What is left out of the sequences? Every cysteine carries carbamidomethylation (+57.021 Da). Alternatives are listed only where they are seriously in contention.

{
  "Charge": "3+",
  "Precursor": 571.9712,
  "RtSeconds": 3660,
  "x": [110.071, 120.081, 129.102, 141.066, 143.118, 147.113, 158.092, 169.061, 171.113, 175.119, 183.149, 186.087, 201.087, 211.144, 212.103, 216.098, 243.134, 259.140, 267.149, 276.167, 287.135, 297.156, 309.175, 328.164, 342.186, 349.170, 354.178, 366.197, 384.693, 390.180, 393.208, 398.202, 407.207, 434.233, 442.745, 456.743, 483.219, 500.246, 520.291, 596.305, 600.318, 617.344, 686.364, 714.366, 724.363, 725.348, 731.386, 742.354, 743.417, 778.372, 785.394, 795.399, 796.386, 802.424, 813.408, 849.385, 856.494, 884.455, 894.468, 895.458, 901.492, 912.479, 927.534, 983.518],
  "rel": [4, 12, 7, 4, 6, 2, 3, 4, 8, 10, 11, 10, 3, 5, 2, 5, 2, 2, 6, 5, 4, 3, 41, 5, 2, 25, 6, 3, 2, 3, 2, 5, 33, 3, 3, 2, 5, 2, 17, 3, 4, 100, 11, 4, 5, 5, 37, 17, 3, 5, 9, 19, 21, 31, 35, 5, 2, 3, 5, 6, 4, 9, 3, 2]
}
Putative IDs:
1. QK(+114.04)ELEAVANPIMTR (firm, 99%)
Modifications: a diglycine remnant of ubiquitin on K2; Calculated monoisotopic mass: 1712.8880 Da; Precursor error: +2.2 ppm; Intensity explained: 77%; Cleavages seen: 9 of 13; Taxon: Phaffia rhodozyma
Marked peaks:
617.344  y5
309.175  y5(2+)
731.386  y6
813.408  b6
407.207  y3
802.424  y7
796.386  b6-17
795.399  b6-18
520.291  y4
183.149  internal-PI-28
186.087  internal-AN
175.119  y1
785.394  y7-17
912.479  b7
171.113  internal-AV
895.458  b7-17
143.118  internal-AV-28
354.178  b2-17
725.348  b5-17
211.144  internal-PI
398.202  b6-18(2+)
894.468  b7-18
724.363  b5-18
483.219  b3-17
276.167  y2
714.366  y6-17
901.492  y8
600.318  y5-17
390.180  y3-17
596.305  b4-17
366.197  y6(2+)
158.092  y1-17
201.087  internal-EA
342.186  internal-PIM
500.246  b3
983.518  b8
243.134  internal-EL
259.140  y2-17
456.743  b7(2+)
212.103  internal-NP

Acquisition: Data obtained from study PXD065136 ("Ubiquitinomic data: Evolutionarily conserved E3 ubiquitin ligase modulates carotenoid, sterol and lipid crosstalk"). Species sampled: Phaffia rhodozyma. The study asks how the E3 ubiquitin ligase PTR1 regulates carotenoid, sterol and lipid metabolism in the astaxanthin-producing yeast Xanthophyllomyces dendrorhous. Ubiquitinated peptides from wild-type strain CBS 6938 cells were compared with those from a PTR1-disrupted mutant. Sample details: strain: CBS 6938; genotype: wild type; material: cells; time: 12 h culture; extract: K-ε-GG ubiquitin remnant peptide enrichment. The digesting enzyme was trypsin. Peptides were fragmented with HCD and the spectra were recorded on Q Exactive HF-X.